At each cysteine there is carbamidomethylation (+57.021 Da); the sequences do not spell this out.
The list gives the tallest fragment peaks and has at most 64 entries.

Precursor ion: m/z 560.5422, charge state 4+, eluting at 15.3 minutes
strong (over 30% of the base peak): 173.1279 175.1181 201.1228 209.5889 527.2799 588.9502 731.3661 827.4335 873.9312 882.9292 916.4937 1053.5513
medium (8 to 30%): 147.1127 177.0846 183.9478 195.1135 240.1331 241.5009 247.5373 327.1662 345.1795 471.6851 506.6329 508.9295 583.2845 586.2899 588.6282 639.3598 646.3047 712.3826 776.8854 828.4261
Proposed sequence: GSISIQTEEQIHGKSQNQVR (fairly high, 90%)
Modifications: none; Monoisotopic mass: 2238.1353 Da; Error: +2.0 ppm; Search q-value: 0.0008; Protein's organism: Homo sapiens; Measured neutral mass: 2238.140 Da; Residues the ladder does not order: G1-S4, I5-Q6, E9-I11, G13-K14, S15-V19
Interpreted peaks: internal SI-CO = 173.1279, y1 = 175.1181, internal SI = 201.1228, b3-H2O = 240.1331, b4-H2O = 327.1662, b4 = 345.1795, y9^2+ = 527.2799, y12^2+ = 712.3826, y6 = 731.3661, y13^2+ = 776.8854, y14^2+ = 827.4335, y15-NH3^2+ = 882.9292, y8 = 916.4937, y9 = 1053.5513

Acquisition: The sample is from Homo sapiens. The sample: material: whole ejaculate; clinical group: healthy normozoospermic fertile. Proteolysis: trypsin. Measured on Q Exactive HF.